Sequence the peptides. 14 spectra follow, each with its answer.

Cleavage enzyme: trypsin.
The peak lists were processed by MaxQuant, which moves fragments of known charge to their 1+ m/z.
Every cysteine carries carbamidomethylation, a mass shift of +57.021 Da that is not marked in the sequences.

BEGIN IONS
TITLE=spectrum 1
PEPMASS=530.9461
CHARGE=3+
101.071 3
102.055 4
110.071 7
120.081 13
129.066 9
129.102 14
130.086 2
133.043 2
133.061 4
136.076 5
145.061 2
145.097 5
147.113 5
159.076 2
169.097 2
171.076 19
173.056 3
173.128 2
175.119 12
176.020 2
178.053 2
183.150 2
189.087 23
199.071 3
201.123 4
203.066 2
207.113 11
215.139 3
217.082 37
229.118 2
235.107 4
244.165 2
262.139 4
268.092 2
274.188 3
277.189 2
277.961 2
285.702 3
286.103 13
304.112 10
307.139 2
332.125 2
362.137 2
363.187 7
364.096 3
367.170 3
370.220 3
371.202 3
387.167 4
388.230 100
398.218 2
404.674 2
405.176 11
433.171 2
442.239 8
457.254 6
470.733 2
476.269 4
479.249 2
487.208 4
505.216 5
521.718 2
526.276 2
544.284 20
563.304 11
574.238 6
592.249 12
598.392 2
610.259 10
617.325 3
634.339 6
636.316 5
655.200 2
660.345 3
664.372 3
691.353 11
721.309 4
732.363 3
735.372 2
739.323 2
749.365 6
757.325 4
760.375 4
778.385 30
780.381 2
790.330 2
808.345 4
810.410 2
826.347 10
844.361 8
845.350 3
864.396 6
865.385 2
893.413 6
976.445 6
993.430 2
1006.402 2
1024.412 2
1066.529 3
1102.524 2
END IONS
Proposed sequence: KKLEVEDDASLTDK (confidence 90%)
Assigned peaks:
mz,ion
147.113,y1 +K
262.139,y2 +D
363.187,y3 +T
476.269,y4 +L
563.304,y5 +S
634.339,y6 +A
749.365,y7 +D
864.396,y8 +D
993.430,y9 +E
129.102,b2 2+ +KK
598.392,b5 +LEV
479.249,b8 2+ +EDD
130.086,y1-NH3
470.733,b8-NH3 2+
102.055,E immonium

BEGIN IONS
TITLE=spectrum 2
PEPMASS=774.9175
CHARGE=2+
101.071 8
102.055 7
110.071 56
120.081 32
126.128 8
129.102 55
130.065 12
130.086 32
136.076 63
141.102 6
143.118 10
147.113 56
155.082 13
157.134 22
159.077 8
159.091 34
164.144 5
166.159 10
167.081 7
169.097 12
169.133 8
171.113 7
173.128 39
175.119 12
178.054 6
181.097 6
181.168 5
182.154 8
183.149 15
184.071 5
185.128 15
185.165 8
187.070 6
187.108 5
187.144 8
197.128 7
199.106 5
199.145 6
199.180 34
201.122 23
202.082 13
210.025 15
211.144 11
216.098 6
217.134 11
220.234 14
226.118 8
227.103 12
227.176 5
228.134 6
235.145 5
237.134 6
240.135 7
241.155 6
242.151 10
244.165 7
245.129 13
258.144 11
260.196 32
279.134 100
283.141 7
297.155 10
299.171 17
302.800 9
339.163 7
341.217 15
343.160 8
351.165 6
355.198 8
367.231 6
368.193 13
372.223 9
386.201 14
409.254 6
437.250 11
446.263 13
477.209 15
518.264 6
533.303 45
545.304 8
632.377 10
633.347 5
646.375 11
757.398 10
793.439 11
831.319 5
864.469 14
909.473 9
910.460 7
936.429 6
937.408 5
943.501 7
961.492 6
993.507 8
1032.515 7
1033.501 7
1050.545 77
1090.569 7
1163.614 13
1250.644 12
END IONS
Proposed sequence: ALNSLGEAFLSGIEK (confidence 99%)
Assigned peaks:
mz,ion
147.113,y1 +K
446.263,y4 +GIE
533.303,y5 +S
646.375,y6 +L
793.439,y7 +F
864.469,y8 +A
993.507,y9 +E
1050.545,y10 +G
1163.614,y11 +L
1250.644,y12 +S
185.128,b2 +AL
299.171,b3 +N
386.201,b4 +S
129.102,y1-H2O
130.086,y1-NH3
258.144,y2-H2O
1033.501,y10-NH3
368.193,b4-H2O
157.134,a2
102.055,E immonium
120.081,F immonium

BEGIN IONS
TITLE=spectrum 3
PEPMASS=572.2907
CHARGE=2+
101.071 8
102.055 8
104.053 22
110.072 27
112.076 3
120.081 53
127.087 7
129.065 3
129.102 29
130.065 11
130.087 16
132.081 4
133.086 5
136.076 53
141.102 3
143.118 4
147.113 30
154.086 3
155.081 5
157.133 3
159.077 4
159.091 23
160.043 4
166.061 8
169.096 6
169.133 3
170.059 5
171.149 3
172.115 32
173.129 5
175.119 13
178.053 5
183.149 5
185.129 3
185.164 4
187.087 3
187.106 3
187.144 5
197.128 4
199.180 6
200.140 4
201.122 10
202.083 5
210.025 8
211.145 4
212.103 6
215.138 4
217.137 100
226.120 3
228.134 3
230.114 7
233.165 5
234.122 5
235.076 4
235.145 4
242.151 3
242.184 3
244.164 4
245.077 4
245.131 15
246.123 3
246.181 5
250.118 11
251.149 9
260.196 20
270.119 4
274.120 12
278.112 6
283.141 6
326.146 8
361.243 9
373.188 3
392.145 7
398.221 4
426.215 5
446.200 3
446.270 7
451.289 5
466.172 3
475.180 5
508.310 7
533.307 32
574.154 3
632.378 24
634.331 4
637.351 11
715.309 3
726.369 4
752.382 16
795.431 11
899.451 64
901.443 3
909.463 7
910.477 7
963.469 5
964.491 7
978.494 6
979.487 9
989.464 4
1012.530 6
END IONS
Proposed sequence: MIFDEFTLK (confidence 99%)
Assigned peaks:
mz,ion
147.113,y1 +K
260.196,y2 +L
361.243,y3 +T
508.310,y4 +F
637.351,y5 +E
752.382,y6 +D
899.451,y7 +F
1012.530,y8 +I
245.131,b2 +MI
129.102,y1-H2O
130.087,y1-NH3
242.184,y2-H2O
217.137,a2
392.145,internal FDE
102.055,E immonium
104.053,M immonium
120.081,F immonium

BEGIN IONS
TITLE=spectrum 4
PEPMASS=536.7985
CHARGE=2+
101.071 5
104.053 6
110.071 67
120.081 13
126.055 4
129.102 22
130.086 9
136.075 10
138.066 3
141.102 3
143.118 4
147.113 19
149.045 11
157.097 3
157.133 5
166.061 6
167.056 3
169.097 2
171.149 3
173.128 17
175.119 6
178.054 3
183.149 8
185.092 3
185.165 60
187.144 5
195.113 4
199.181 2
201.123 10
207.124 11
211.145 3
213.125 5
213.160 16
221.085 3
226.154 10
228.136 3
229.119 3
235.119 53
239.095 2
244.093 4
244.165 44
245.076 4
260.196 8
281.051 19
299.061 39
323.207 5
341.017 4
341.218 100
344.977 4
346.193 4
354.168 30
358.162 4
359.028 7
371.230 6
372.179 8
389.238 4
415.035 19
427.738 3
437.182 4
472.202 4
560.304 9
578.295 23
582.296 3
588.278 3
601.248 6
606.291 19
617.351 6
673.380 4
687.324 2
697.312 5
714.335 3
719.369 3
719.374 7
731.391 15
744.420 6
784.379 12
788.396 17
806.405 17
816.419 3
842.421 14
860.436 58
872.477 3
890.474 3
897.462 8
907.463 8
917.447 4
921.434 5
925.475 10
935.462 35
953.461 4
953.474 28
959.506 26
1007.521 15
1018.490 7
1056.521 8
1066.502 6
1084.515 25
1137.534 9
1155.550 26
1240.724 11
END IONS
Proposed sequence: IVENLDELK (confidence 99%)
Assigned peaks:
mz,ion
147.113,y1 +K
260.196,y2 +L
389.238,y3 +E
617.351,y5 +LD
731.391,y6 +N
860.436,y7 +E
959.506,y8 +V
213.160,b2 +IV
129.102,y1-H2O
130.086,y1-NH3
371.230,y3-H2O
842.421,y7-H2O
185.165,a2

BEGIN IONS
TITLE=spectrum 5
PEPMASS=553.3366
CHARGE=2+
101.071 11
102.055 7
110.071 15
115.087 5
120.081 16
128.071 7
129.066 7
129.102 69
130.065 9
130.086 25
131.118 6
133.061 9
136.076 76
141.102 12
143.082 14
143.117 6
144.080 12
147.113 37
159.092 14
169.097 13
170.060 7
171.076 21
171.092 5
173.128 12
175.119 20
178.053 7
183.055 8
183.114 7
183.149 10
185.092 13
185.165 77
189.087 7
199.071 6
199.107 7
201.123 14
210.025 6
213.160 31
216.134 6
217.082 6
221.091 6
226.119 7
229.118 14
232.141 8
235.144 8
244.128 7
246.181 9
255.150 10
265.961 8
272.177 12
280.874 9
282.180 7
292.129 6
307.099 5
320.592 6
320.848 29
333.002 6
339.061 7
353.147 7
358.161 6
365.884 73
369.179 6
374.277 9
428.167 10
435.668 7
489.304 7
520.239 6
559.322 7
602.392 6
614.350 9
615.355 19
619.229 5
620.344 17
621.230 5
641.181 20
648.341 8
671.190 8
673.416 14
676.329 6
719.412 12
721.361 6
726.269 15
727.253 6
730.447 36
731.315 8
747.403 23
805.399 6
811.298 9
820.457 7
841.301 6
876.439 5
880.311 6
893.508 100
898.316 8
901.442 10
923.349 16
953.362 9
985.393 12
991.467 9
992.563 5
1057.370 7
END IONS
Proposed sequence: IVYGALDKVK (confidence 99%)
Assigned peaks:
mz,ion
147.113,y1 +K
246.181,y2 +V
374.277,y3 +K
489.304,y4 +D
602.392,y5 +L
673.416,y6 +A
730.447,y7 +G
893.508,y8 +Y
992.563,y9 +V
213.160,b2 +IV
129.102,y1-H2O
130.086,y1-NH3
185.165,a2
292.129,internal YGA
136.076,Y immonium

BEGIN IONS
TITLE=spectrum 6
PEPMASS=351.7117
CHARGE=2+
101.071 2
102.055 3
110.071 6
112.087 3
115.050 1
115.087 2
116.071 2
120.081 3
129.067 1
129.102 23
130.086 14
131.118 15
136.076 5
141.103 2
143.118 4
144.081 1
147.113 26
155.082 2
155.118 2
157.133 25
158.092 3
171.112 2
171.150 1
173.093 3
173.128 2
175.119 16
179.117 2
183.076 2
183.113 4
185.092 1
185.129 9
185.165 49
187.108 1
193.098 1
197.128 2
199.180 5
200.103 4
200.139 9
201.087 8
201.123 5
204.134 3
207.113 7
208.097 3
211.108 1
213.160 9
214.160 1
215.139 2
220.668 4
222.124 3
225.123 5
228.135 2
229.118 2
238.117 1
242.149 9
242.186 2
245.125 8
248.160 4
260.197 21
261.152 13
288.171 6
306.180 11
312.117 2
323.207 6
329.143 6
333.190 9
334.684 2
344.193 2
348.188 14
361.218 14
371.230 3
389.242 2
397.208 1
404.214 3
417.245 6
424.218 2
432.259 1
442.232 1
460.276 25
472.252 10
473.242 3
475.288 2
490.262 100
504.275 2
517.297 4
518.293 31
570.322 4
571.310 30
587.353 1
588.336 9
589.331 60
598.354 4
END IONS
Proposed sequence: LAGLSGGK (confidence 99%)
Assigned peaks:
mz,ion
147.113,y1 +K
204.134,y2 +G
261.152,y3 +G
348.188,y4 +S
518.293,y6 +GL
589.331,y7 +A
185.129,b2 +LA
242.149,b3 +G
129.102,y1-H2O
130.086,y1-NH3
187.108,y2-NH3
157.133,a2

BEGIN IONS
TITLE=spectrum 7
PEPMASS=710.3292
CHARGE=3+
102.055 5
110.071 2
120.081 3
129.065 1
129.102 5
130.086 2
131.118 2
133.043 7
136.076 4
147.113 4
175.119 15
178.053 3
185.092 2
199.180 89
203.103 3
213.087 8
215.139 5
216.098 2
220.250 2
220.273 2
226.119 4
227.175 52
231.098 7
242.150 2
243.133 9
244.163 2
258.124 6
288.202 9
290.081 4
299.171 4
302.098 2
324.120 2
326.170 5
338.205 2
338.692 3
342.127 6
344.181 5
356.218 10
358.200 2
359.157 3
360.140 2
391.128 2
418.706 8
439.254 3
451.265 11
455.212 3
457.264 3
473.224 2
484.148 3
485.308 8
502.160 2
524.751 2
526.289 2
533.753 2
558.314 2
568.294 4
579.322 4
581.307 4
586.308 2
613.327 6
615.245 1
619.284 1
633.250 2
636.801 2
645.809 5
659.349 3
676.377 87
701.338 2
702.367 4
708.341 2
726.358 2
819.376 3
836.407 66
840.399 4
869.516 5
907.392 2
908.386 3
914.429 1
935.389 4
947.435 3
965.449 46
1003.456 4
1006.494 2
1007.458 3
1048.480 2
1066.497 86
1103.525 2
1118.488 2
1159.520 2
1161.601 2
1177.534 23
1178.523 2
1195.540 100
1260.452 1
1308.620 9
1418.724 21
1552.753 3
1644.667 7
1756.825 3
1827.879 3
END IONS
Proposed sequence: DGEAGFHACAEDLRDPQLK (confidence 90%)
Assigned peaks:
mz,ion
147.113,y1 +K
485.308,y4 +PQL
869.516,y7 +LRD
708.341,y12 2+
1552.753,y13 +H
1756.825,y15 +GF
1827.879,y16 +A
914.429,y16 2+
1007.458,y18 2+ +GE
302.098,b3 +DGE
1260.452,b12
1644.667,b15 +LRD
935.389,b17 2+ +PQ
129.102,y1-H2O
130.086,y1-NH3
102.055,E immonium
110.071,H immonium
120.081,F immonium
133.043,C(cam) immonium

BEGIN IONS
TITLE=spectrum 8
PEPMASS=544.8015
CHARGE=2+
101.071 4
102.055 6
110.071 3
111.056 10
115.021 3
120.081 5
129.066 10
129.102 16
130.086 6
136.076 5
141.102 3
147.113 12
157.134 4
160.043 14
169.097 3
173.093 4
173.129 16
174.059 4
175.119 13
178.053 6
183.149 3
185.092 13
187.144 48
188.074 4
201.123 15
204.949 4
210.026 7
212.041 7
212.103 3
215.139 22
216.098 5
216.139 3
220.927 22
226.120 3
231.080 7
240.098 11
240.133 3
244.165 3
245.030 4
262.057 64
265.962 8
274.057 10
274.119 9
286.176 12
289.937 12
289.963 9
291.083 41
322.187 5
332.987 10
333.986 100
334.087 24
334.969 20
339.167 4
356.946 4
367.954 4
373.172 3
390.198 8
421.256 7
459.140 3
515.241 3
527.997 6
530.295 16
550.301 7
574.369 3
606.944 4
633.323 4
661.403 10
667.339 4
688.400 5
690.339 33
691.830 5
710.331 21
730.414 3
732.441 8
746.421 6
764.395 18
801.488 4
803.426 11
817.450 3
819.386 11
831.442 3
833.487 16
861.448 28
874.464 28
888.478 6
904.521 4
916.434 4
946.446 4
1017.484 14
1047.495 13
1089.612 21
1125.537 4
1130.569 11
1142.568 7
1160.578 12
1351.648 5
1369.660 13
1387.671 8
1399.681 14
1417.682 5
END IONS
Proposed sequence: TIALGGSVNEK (confidence 99%)
Assigned peaks:
mz,ion
147.113,y1 +K
390.198,y3 +NE
633.323,y6 +GSV
690.339,y7 +G
803.426,y8 +L
874.464,y9 +A
215.139,b2 +TI
286.176,b3 +A
129.102,y1-H2O
130.086,y1-NH3
373.172,y3-NH3
187.144,a2
102.055,E immonium

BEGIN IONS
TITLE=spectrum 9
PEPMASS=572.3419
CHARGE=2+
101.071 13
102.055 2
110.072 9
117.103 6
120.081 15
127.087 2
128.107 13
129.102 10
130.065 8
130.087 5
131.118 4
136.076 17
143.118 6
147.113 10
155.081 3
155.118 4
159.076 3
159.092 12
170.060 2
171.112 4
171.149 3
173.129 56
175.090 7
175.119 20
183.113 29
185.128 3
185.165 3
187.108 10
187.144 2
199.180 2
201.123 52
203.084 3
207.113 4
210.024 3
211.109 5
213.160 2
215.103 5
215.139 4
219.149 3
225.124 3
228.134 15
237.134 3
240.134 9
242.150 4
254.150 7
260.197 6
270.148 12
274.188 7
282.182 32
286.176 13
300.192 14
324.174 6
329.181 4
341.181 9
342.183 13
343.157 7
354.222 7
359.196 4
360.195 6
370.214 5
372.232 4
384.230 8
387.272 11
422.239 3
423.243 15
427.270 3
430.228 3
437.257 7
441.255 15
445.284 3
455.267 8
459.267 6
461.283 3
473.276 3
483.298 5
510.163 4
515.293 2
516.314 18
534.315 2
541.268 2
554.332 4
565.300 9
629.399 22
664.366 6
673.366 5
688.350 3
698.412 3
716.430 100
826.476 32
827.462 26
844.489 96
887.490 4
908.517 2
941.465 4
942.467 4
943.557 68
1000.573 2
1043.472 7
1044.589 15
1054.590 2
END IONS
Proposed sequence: VTVQSLEIVR (confidence 99%)
Assigned peaks:
mz,ion
175.119,y1 +R
274.188,y2 +V
387.272,y3 +I
516.314,y4 +E
629.399,y5 +L
716.430,y6 +S
844.489,y7 +Q
943.557,y8 +V
201.123,b2 +VT
300.192,b3 +V
826.476,y7-H2O
827.462,y7-NH3
183.113,b2-H2O
282.182,b3-H2O
173.129,a2
185.165,internal IV-CO
213.160,internal IV
228.134,internal VQ
329.181,internal TVQ
101.071,Q immonium
102.055,E immonium

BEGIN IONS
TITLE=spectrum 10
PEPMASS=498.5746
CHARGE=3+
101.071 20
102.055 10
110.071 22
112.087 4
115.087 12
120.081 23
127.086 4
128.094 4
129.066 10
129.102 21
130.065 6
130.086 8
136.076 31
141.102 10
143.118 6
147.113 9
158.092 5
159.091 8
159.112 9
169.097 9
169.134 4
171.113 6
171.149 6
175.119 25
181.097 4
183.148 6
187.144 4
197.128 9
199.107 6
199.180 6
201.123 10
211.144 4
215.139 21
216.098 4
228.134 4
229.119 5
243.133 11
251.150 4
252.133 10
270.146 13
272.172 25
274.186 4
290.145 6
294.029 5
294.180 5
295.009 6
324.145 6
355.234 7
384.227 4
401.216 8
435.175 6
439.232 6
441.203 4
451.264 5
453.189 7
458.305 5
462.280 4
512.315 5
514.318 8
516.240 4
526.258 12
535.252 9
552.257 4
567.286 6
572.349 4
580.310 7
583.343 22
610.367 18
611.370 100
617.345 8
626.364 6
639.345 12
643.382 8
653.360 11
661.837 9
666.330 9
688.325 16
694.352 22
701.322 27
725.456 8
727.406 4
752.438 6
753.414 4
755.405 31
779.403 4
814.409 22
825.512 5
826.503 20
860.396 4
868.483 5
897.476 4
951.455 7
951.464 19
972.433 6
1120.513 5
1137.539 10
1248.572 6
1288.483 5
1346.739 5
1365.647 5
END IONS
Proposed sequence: GAVEWHINADEPR (confidence 99%)
Assigned peaks:
mz,ion
175.119,y1 +R
272.172,y2 +P
401.216,y3 +E
516.240,y4 +D
701.322,y6 +NA
814.409,y7 +I
951.464,y8 +H
1137.539,y9 +W
1365.647,y11 +VE
129.066,b2 +GA
228.134,b3 +V
158.092,y1-NH3
1120.513,y9-NH3
1248.572,y10-H2O
101.071,a2
435.175,internal EWH-H2O
453.189,internal EWH
552.257,internal VEWH
102.055,E immonium
110.071,H immonium
112.087,R-NH3 immonium
159.091,W immonium

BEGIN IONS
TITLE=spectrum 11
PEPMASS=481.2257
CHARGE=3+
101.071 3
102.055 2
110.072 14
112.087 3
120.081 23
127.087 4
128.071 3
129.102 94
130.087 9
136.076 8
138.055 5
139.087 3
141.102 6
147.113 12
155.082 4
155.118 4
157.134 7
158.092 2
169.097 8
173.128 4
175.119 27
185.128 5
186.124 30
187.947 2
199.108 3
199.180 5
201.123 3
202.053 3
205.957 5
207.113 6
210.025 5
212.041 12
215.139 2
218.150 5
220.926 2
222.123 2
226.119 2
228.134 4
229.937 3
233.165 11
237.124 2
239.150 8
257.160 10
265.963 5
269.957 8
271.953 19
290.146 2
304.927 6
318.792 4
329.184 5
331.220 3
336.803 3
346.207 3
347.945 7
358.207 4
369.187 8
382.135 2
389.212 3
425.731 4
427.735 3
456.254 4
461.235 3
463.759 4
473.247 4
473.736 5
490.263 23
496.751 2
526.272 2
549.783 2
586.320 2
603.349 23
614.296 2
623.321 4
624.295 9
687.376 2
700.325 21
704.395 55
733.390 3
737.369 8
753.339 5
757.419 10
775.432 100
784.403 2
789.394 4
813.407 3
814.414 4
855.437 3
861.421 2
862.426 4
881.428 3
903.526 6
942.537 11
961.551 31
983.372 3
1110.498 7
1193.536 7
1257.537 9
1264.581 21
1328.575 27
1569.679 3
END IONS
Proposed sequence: IAM[+15.9949]NDKEYDQAK (confidence 90%)
Assigned peaks:
mz,ion
147.113,y1 +K
218.150,y2 +A
346.207,y3 +Q
461.235,y4 +D
624.295,y5 +Y
753.339,y6 +E
881.428,y7 +K
1110.498,y9 +ND
1257.537,y10 +M[+15.9949]
1328.575,y11 +A
185.128,b2 +IA
129.102,y1-H2O
130.087,y1-NH3
201.123,y2-NH3
329.184,y3-NH3
1193.536,y10-CH4SO
1264.581,y11-CH4SO
157.134,a2
101.071,Q immonium
102.055,E immonium
136.076,Y immonium

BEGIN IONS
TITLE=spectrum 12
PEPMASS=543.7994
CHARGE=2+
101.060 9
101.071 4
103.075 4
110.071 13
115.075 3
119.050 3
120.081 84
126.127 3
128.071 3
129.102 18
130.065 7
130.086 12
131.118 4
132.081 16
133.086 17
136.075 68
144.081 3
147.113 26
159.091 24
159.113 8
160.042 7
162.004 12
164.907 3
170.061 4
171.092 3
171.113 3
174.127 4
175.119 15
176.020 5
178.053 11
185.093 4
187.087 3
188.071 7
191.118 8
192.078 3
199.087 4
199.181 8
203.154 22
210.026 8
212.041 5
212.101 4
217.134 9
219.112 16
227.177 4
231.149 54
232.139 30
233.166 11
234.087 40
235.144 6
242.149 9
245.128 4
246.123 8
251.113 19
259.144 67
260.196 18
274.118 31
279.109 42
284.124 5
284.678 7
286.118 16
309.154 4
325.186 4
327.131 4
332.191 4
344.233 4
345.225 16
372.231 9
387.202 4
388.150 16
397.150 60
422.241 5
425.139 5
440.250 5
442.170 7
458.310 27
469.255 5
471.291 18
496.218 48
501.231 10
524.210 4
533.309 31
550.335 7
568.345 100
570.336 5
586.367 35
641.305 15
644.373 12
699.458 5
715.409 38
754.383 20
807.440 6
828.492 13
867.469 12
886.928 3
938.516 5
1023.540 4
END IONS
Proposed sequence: [-17.0265]-QEFLQLIGR (confidence 95%)
Assigned peaks:
mz,ion
175.119,y1 +R
232.139,y2 +G
345.225,y3 +I
458.310,y4 +L
586.367,y5 +Q
699.458,y6 +L
388.150,b3 +[-17.0265]-QEF
501.231,b4 +L
101.071,Q immonium
120.081,F immonium

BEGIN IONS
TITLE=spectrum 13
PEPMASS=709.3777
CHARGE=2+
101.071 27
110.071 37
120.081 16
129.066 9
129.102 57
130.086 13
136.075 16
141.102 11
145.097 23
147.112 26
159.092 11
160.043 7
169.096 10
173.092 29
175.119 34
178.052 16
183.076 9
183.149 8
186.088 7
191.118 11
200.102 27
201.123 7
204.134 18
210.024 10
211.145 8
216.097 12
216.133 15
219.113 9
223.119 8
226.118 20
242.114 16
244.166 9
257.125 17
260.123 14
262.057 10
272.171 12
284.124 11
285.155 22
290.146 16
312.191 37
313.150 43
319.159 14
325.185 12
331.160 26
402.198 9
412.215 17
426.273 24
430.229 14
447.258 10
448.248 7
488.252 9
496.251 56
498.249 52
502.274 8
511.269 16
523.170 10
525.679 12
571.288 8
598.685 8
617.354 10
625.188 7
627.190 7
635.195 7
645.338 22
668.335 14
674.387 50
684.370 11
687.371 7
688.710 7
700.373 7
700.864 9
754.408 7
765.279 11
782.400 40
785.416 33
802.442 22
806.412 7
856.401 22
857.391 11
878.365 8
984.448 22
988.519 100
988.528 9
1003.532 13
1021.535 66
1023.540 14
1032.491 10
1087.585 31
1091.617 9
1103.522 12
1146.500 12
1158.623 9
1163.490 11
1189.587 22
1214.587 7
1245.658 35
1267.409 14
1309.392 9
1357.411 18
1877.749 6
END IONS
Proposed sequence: TASAVWQGGLKDGK (confidence 99%)
Assigned peaks:
mz,ion
147.112,y1 +K
204.134,y2 +G
319.159,y3 +D
447.258,y4 +K
617.354,y6 +GL
674.387,y7 +G
802.442,y8 +Q
988.519,y9 +W
1087.585,y10 +V
1158.623,y11 +A
1245.658,y12 +S
173.092,b2 +TA
260.123,b3 +S
331.160,b4 +A
430.229,b5 +V
129.102,y1-H2O
130.086,y1-NH3
785.416,y8-NH3
242.114,b3-H2O
313.150,b4-H2O
412.215,b5-H2O
145.097,a2
700.373,precursor-H2O 2+
700.864,precursor-NH3 2+
101.071,Q immonium
159.092,W immonium

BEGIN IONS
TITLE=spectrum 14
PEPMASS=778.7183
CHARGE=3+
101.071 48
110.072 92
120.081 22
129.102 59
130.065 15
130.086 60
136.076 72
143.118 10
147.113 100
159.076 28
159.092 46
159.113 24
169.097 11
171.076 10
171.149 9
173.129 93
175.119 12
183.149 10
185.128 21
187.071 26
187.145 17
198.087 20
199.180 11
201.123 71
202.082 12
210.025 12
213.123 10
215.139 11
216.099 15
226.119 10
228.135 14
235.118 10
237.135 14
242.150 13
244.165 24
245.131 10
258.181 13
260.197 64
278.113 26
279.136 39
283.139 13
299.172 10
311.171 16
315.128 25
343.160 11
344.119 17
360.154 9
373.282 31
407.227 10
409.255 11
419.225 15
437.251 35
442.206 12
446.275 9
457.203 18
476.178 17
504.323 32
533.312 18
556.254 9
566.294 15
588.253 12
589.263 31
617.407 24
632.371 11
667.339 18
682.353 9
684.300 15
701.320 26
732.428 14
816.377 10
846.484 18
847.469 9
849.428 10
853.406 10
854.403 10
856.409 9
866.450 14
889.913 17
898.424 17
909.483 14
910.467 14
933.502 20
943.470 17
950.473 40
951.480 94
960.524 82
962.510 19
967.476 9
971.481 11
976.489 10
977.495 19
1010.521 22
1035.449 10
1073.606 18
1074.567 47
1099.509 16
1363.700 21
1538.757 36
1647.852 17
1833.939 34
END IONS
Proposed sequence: DAQWGEGNITTLDGVRVDYPK (confidence 99%)
Assigned peaks:
mz,ion
147.113,y1 +K
244.165,y2 +P
407.227,y3 +Y
311.171,y5 2+ +VD
933.502,y8 +GVR
1363.700,y12
682.353,y12 2+
1647.852,y15 +GNI
1833.939,y17 +GE
1010.521,y18 2+ +W
187.071,b2 +DA
315.128,b3 +Q
129.102,y1-H2O
130.086,y1-NH3
898.424,b17-NH3 2+
159.076,a2
101.071,Q immonium
136.076,Y immonium
159.092,W immonium